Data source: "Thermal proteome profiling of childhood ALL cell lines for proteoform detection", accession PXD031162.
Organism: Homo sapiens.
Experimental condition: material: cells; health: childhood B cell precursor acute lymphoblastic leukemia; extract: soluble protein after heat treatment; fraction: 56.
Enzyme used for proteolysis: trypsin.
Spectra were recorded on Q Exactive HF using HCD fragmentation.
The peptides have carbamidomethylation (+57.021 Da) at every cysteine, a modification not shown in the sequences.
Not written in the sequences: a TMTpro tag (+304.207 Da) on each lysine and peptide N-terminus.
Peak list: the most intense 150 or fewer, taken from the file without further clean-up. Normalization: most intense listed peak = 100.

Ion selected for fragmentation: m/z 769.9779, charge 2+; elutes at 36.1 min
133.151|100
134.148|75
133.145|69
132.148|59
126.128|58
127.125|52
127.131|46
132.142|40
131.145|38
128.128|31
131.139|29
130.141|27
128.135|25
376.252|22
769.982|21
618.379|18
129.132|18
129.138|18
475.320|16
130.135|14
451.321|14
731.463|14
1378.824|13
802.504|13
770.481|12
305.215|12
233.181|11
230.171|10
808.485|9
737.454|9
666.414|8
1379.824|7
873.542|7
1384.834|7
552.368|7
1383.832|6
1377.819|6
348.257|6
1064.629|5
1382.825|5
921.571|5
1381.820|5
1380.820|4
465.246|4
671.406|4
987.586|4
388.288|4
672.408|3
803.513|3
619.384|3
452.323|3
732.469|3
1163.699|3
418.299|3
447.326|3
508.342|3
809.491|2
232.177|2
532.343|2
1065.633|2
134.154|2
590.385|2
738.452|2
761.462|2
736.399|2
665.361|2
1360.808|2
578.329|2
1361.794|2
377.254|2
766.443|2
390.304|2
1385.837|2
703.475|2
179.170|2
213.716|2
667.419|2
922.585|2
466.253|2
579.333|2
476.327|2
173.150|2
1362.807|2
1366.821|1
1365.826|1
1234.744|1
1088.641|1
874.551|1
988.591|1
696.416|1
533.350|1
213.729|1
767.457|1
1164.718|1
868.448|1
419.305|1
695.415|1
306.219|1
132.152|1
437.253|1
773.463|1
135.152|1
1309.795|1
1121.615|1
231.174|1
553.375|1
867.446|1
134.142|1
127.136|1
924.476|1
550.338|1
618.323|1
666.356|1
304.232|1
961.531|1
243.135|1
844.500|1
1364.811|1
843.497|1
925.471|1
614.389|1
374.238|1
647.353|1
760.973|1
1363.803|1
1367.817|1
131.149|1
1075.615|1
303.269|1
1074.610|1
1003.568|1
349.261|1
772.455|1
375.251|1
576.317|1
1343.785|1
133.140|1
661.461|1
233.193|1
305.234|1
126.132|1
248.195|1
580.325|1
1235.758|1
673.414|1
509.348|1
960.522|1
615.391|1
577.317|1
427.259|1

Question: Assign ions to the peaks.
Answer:
  451.321 y1 +K
  552.368 y2 +T
  666.414 y3 +N
  737.454 y4 +A
  808.485 y5 +A
  921.571 y6 +L
  1064.629 y7 +E[+14.0157]
  1163.699 y8 +V
  376.252 b1 +A
  475.320 b2 +V
  618.379 b3 +E[+14.0157]
  731.463 b4 +L
  802.504 b5 +A
  873.542 b6 +A
  987.586 b7 +N
  348.257 a1
  447.326 a2
  590.385 a3
  760.973 p-H2O 2+
  761.462 p-NH3 2+
  243.135 int VE[+14.0157]
  427.259 int VE[+14.0157]LA
  305.215 whole tag
  126.128 tag reporter
  126.132 tag reporter
  127.125 tag reporter
  127.131 tag reporter
  127.136 tag reporter
  128.128 tag reporter
  128.135 tag reporter
  129.132 tag reporter
  129.138 tag reporter
  130.135 tag reporter
  130.141 tag reporter
  131.139 tag reporter
  131.145 tag reporter
  131.149 tag reporter
  132.142 tag reporter
  132.148 tag reporter
  132.152 tag reporter
  133.140 tag reporter
  133.145 tag reporter
  133.151 tag reporter
  134.142 tag reporter
  134.148 tag reporter
  134.154 tag reporter
  135.152 tag reporter
  306.219 whole tag iso1
  349.261 a1 iso1
  377.254 b1 iso1
  452.323 y1 iso1
  476.327 b2 iso1
  553.375 y2 iso1
  619.384 b3 iso1
  667.419 y3 iso1
  732.469 b4 iso1
  738.452 y4 iso1
  803.513 b5 iso1
  809.491 y5 iso1
  874.551 b6 iso1
  988.591 b7 iso1
  1065.633 y7 iso1

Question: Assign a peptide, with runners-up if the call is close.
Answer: AVE[+14.0157]LAANTK
Reliability: 0.90

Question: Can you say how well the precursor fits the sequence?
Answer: The m/z calculates to 769.9735, so the error is +5.7 ppm.

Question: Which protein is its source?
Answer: Transketolase (TKT, P29401), residues 457 to 465.

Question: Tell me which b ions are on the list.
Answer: b1, b2, b3, b4, b5, b6 and b7.

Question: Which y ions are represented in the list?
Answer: y1, y2, y3, y4, y5, y6, y7 and y8.